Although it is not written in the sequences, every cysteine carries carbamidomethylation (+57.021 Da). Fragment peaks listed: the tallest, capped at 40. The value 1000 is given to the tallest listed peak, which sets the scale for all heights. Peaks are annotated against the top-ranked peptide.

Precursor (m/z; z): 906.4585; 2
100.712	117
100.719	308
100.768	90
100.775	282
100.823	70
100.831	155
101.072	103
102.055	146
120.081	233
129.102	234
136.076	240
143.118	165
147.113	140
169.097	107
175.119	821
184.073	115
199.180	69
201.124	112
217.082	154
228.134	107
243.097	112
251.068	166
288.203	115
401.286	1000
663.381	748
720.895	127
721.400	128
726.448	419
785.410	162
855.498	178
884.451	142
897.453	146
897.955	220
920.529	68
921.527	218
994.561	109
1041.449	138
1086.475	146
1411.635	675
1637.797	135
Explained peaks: 175.119 y(1) +R, 288.203 y(2) +I, 401.286 y(3) +L, 726.448 y(6) +PLD, 855.498 y(7) +E, 663.381 y(11)(2+), 720.895 y(12)(2+) +D, 785.410 y(13)(2+) +E, 243.097 b(2) +(+42.01)-AE, 1086.475 b(9), 1411.635 b(12) +PLD, 1637.797 b(14) +LI, 994.561 y(8)-NH3, 897.453 precursor-H2O(2+), 897.955 precursor-NH3(2+), 201.124 int TV, 102.055 imm(E), 721.400 y(12)(2+) iso1
Top candidate: (+42.01)-AEEDNTVREPLDLIR [0.99]
Explained intensity: 62%; Backbone bonds with an ion: 8 of 14; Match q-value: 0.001; Species: Chlorella vulgaris; Precursor neutral mass: 1810.902 Da

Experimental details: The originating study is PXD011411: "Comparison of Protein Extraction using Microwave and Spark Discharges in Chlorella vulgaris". The origin of the sample is Chlorella vulgaris. Sample details: material: whole cells; treatment: spark discharge; extract: pellet; time: directly processed. The proteins were cleaved with trypsin. Instrument: Q Exactive (fragmentation by HCD).